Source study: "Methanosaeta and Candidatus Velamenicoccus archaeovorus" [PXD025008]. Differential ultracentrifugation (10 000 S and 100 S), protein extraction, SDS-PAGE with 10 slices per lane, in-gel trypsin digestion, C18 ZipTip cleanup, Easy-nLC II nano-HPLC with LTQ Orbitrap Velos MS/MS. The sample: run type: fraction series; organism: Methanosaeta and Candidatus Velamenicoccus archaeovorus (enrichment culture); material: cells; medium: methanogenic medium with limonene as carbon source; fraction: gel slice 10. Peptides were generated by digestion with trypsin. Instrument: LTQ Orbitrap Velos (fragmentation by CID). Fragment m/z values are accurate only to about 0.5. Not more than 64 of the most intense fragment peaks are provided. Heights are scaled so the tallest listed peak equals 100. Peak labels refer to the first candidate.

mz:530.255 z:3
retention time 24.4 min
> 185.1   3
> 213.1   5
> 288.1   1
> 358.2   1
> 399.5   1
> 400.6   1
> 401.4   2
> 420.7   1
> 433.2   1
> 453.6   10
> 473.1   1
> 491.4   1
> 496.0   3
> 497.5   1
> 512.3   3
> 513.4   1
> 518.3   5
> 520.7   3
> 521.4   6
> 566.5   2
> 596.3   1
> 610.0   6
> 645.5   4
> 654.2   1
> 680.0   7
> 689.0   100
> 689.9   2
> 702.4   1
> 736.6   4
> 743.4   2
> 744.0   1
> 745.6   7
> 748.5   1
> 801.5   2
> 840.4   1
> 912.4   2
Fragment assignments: 566.5 (y(9)^2+), 610.0 (y(10)^2+ +S), 645.5 (y(11)^2+ +A), 689.0 (y(12)^2+ +S), 745.6 (y(13)^2+ +L), 213.1 (b(2) +VL), 680.0 (y(12)-18^2+), 453.6 (y(12)-18^3+), 736.6 (y(13)-18^2+), 185.1 (a(2))
Peptide matches:
  VLSASYKDEYGNDK | 0.99
Monoisotopic mass: 1587.7417 Da
Backbone bonds with an ion: 5 of 13
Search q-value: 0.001
Order not fixed by the main ion series: Y6-K14